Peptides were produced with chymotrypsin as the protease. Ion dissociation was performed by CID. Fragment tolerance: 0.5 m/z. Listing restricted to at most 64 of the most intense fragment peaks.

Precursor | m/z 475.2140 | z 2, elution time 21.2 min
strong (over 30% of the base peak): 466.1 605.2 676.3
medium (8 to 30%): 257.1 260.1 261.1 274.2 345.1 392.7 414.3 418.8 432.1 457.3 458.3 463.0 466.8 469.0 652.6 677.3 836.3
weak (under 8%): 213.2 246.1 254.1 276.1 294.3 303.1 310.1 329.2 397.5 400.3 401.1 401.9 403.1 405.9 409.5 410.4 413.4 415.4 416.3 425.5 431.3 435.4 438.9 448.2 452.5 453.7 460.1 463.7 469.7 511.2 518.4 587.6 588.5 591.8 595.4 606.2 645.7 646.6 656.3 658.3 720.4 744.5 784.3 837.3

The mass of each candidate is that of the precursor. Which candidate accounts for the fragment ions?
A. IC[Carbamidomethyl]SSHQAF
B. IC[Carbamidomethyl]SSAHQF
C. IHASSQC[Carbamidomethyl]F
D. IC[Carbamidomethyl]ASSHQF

D, that is, IC[Carbamidomethyl]ASSHQF. Matched b and y ions by option: 7 for A, 10 for B, 6 for C and 14 for D.

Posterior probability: 99%
Peak annotations: y3 (431.3), y5 (605.2), y6 (676.3), y7 (836.3), y7(2+) (418.8), b2 (274.2), b3 (345.1), b4 (432.1), b6 (656.3), b7 (784.3), b7(2+) (392.7), y2-18 (276.1), y6-18 (658.3), b2-17 (257.1), a2 (246.1), precursor-18(2+) (466.1), y5+i (606.2), y6+i (677.3), y7+i (837.3)